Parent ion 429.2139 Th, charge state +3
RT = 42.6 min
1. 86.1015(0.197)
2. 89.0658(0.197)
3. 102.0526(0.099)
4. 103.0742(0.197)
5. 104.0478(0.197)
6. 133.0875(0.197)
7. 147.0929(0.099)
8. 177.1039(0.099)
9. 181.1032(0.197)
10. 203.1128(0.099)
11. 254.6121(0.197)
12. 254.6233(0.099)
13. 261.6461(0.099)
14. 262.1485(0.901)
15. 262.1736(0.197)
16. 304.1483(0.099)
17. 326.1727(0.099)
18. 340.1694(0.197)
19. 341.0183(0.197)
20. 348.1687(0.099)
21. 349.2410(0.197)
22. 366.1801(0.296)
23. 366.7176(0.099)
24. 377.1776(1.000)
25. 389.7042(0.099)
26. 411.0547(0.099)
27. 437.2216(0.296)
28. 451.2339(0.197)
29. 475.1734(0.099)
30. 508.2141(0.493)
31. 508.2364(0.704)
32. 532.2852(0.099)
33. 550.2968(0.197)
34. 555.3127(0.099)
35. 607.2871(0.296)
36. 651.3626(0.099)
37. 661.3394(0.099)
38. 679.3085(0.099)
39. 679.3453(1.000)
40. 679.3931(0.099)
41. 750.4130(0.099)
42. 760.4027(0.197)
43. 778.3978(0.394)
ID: DIHALEVMDSR
Probability correct: 99%
Elemental formula: C53H88N16O19S; Calculated mass: 1284.6132 Da; Precursor error: +5.2 ppm; Intensity explained: 60%; From protein: Enolase (eno, P48285); Position in protein: 6-16; Protein's organism: Helicobacter pylori; Residues whose order the peaks leave open: D1-H3, S10-R11
What each peak is: 262.1485 y2; 377.1776 y3; 508.2141 y4; 254.6121 y4++; 607.2871 y5; 304.1483 y5++; 366.1801 b3; 437.2216 b4; 550.2968 b5; 679.3453 b6; 340.1694 b6++; 778.3978 b7; 389.7042 b7++; 348.1687 b3-H2O; 532.2852 b5-H2O; 661.3394 b6-H2O; 760.4027 b7-H2O; 750.4130 a7

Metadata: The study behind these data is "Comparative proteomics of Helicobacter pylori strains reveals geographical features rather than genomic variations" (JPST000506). Digestion of the proteins employed trypsin.